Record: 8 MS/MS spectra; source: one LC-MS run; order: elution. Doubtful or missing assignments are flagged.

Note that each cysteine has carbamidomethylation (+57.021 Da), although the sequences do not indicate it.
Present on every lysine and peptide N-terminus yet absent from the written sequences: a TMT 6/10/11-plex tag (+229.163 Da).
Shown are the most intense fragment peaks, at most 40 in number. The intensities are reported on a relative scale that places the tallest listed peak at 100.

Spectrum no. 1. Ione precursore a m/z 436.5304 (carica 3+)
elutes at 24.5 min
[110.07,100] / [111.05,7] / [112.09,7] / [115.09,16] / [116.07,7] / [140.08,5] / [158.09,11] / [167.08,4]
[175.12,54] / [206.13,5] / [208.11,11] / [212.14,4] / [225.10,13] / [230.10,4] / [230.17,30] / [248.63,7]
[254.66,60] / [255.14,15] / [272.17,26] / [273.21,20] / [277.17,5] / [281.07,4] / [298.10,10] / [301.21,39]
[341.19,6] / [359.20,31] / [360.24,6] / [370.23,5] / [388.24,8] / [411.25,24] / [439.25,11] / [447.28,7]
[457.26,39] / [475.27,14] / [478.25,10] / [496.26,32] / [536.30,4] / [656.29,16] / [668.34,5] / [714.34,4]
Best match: ASS(+79.97)PCHSPR, 95%
Fragment matches: 110.07 Imm-H, 175.12 y1, 457.26 b3-H3PO4, 301.21 b1, 496.26 y4, 359.20 y3, 230.17 tag ion, 272.17 y2, 273.21 a1, 656.29 y5, 255.14 y2-NH3, 225.10 int HS, 158.09 y1-NH3, 478.25 y4-H2O, 298.10 int CH, 388.24 b2, 112.09 Imm-R-NH3, 248.63 y4^2+, 341.19 y3-H2O, 360.24 a2, 370.23 b2-H2O, 714.34 b5-H3PO4

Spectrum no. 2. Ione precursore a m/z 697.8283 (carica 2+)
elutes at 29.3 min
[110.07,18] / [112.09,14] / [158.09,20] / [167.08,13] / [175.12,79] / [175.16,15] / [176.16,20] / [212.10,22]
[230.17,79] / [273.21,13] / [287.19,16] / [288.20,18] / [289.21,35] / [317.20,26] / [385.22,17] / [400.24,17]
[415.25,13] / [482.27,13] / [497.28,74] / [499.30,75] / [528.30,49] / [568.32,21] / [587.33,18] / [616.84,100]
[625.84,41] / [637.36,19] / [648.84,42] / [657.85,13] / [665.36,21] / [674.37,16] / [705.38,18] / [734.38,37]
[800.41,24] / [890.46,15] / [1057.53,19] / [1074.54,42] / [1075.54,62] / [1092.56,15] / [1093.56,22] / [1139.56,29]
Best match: SM(+15.99)QHS(+79.97)PNLR, 99%
Fragment matches: 175.12 y1, 230.17 tag ion, 499.30 y4, 528.30 b3-CH4SO, 648.84 parent-H3PO4^2+, 289.21 a1, 317.20 b1, 568.32 y5-H3PO4, 665.36 b4-CH4SO, 158.09 y1-NH3, 110.07 Imm-H, 288.20 y2, 705.38 y6-H3PO4, 385.22 y3-NH3, 400.24 b2-CH4SO, 112.09 Imm-R-NH3, 482.27 y4-NH3

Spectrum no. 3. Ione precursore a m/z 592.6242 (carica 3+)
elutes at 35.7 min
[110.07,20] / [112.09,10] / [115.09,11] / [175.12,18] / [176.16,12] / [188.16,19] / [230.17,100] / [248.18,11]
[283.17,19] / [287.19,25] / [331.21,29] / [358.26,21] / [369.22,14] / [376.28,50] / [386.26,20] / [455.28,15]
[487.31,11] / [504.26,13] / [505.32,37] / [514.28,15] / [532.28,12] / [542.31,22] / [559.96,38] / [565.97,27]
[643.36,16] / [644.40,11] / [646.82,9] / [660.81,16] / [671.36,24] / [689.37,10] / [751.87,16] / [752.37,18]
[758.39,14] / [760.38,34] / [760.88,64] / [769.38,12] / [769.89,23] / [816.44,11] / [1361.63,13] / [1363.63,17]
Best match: GVS(+79.97)SESSGDREK, 50% or GVSSES(+79.97)SGDREK, 25% or GVSS(+79.97)ESSGDREK, 10% or GVSSESS(+79.97)GDREK, 10%
The doubt is over which residue is modified.
Fragment matches, taking the likeliest candidate: 230.17 tag ion, 376.28 y1, 559.96 parent-H3PO4^3+, 505.32 y2, 331.21 y3^2+, 287.19 b1, 671.36 b5-H3PO4, 542.31 b4-H3PO4, 358.26 a2, 386.26 b2, 455.28 b3-H3PO4, 758.39 b6-H3PO4, 487.31 y2-H2O, 644.40 y3-NH3, 816.44 y5-NH3, 112.09 Imm-R-NH3, 646.82 y10-H3PO4^2+

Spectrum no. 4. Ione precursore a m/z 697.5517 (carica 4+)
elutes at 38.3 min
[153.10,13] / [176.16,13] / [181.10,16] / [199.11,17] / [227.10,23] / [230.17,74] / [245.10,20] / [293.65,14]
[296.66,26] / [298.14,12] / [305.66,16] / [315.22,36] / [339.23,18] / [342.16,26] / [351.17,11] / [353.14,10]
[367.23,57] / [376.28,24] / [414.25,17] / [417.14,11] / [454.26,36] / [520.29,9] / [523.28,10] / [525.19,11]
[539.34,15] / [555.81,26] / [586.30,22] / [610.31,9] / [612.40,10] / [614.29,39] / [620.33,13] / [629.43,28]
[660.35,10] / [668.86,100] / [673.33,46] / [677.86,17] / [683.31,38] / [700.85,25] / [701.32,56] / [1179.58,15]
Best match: HSCSPM(+15.99)GDGDPEAM(+15.99)EES(+79.97)PRK, 90%
Fragment matches: 230.17 tag ion, 367.23 b1, 701.32 b4, 673.33 a4, 614.29 b3, 683.31 b4-H2O, 454.26 b2, 315.22 y3^2+, 629.43 y3, 342.16 b4-H2O^2+, 700.85 y10-H3PO4^2+, 376.28 y1, 227.10 int PE, 586.30 a3, 245.10 int PM(+15.99), 339.23 a1, 199.11 int PE-CO, 414.25 y5-H3PO4^2+, 298.14 int PEA, 351.17 b4^2+, 417.14 int PM(+15.99)GD, 612.40 y3-NH3

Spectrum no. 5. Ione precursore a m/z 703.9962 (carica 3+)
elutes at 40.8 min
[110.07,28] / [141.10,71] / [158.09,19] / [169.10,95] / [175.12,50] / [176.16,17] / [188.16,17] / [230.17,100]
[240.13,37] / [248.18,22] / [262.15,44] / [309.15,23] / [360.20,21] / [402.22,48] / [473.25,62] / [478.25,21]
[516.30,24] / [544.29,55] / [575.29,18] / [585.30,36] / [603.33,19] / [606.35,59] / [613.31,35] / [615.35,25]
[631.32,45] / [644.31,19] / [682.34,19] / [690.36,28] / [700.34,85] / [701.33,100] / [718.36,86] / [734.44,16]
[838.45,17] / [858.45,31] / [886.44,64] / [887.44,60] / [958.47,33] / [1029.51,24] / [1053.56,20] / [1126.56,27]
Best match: GDAASSPAPAASVGS(+79.97)SQGGAR, 90% or GDAASSPAPAASVGSS(+79.97)QGGAR, 5%
The doubt is over which residue is modified.
Fragment matches, taking the likeliest candidate: 701.33 y8-H3PO4, 230.17 tag ion, 169.10 int PA, 718.36 b6, 700.34 b6-H2O, 141.10 int PA-CO, 886.44 b8, 473.25 b3, 887.44 y10-H3PO4, 544.29 b4, 175.12 y1, 402.22 b2, 631.32 b5, 240.13 int APA, 613.31 b5-H2O, 958.47 y11-H3PO4, 858.45 a8, 690.36 a6, 1126.56 y13-H3PO4, 516.30 a4, 1029.51 y12-H3PO4, 360.20 y4, 644.31 y7-H3PO4, 603.33 a5, 158.09 y1-NH3, 575.29 y6

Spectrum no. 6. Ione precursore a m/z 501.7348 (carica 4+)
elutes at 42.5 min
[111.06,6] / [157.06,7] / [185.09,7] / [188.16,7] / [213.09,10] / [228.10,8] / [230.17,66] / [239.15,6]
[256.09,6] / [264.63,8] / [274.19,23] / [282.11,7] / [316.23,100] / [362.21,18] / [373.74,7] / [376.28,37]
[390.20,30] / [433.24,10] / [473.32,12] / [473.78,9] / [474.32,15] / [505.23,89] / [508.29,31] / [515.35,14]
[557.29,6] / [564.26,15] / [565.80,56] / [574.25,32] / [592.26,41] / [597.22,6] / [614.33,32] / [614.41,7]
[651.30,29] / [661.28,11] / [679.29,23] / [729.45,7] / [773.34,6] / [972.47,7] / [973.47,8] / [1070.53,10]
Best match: CDSSPDS(+79.97)AEDVRK, 99%
Fragment matches: 316.23 y3^2+, 505.23 b2, 230.17 tag ion, 565.80 y8-H3PO4^2+, 592.26 b3, 376.28 y1, 614.33 y9-H3PO4^2+, 574.25 b3-H2O, 508.29 y7-H3PO4^2+, 390.20 b1, 651.30 a4, 679.29 b4, 362.21 a1, 564.26 a3, 515.35 y2-NH3, 661.28 b4-H2O, 213.09 int PD, 473.78 y6^2+, 373.74 y4^2+, 614.41 y3-NH3, 729.45 y4-NH3, 185.09 int SP

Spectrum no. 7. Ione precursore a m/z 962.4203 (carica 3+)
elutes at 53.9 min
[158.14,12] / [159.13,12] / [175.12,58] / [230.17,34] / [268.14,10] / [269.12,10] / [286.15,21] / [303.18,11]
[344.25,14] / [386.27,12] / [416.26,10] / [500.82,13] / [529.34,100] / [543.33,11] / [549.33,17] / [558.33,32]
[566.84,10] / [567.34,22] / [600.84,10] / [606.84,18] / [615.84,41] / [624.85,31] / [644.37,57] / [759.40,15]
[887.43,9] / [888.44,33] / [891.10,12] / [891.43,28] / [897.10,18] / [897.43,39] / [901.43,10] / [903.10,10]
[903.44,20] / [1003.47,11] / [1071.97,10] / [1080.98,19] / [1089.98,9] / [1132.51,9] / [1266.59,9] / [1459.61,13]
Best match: RKTSS(+79.97)DDES(+79.97)EEDEDDLLQR, 65% or RKTS(+79.97)SDDES(+79.97)EEDEDDLLQR, 15% or RKT(+79.97)SSDDES(+79.97)EEDEDDLLQR, 15%
The doubt is over which residue is modified.
Fragment matches, taking the likeliest candidate: 529.34 y4, 175.12 y1, 644.37 y5, 615.84 b7-H3PO4^2+, 230.17 tag ion, 888.44 y7, 558.33 b6-H3PO4^2+, 286.15 y2-NH3, 759.40 y6, 1459.61 y12-H3PO4, 500.82 b5-H3PO4^2+, 386.27 b1, 303.18 y2, 1003.47 y8, 416.26 y3, 1132.51 y9

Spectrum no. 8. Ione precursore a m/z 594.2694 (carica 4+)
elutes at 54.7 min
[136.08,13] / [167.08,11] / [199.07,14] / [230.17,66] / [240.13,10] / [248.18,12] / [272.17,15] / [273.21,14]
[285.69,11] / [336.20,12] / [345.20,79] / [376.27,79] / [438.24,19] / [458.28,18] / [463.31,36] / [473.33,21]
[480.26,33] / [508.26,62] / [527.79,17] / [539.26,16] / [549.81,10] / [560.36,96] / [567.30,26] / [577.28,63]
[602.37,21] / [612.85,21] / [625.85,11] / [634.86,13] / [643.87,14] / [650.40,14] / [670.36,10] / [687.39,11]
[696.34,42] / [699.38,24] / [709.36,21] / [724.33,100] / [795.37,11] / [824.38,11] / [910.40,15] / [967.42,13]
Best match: DYSEADGLS(+79.97)ERTT(+79.97)PSK, 50% or DYSEADGLSERT(+79.97)T(+79.97)PSK, 35% or DYSEADGLS(+79.97)ERT(+79.97)TPSK, 15%
The doubt is over which residue is modified.
Fragment matches, taking the likeliest candidate: 724.33 b4, 560.36 y3, 345.20 b1, 376.27 y1, 230.17 tag ion, 577.28 b3-H2O, 508.26 b2, 696.34 a4, 463.31 y2, 480.26 a2, 567.30 a3, 272.17 y3-NH3^2+, 910.40 b6, 967.42 b7, 136.08 Imm-Y, 795.37 b5

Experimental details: The sample analysed here came from Homo sapiens. The sample: strain: KKU-100; material: biliary tract cancer cells; extract: IMAC phosphopeptide enrichment. The enzyme used for digestion was trypsin. MS used: Q Exactive.